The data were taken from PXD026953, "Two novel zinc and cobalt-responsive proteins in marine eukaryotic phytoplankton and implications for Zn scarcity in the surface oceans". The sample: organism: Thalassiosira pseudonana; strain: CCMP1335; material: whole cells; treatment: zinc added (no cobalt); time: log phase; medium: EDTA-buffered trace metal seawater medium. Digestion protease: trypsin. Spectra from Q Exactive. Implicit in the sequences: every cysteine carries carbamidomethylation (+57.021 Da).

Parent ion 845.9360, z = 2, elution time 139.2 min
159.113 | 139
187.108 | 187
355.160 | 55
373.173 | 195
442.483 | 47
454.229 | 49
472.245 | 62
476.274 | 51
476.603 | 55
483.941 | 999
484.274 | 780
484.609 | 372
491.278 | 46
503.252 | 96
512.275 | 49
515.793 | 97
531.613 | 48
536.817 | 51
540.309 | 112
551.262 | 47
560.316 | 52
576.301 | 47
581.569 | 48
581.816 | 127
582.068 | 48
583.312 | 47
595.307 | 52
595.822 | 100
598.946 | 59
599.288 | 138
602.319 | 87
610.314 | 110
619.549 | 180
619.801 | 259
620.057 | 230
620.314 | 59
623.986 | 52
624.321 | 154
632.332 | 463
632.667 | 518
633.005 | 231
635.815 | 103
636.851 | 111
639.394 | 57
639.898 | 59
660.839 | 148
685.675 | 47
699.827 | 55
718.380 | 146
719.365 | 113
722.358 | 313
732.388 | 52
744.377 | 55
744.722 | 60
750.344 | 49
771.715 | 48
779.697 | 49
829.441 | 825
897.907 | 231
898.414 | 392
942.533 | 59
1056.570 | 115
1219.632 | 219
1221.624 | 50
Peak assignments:
| m/z | ion |
|---|---|
| 732.388 | y7 |
| 829.441 | y8 +P |
| 942.533 | y9 +I |
| 1056.570 | y10 +N |
| 1219.632 | y11 +Y |
| 610.314 | y11++ |
| 187.108 | b2 +SV |
| 373.173 | b4 +AD |
| 472.245 | b5 +V |
| 744.377 | y14-NH3++ |
| 355.160 | b4-H2O |
| 454.229 | b5-H2O |
| 159.113 | a2 |
Putative IDs:
1. SVADVYNIPGLTNAEK	0.90
Modified residues: none; Molecular formula: C74H119N19O26; Calculated monoisotopic mass: 1689.8574 Da; Error: +0.0 ppm; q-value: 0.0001; Protein: Photosystem II 12 kDa extrinsic protein (THAPSDRAFT_2848, B8BVI4); Location: 103-118; Measured neutral mass: 1689.857 Da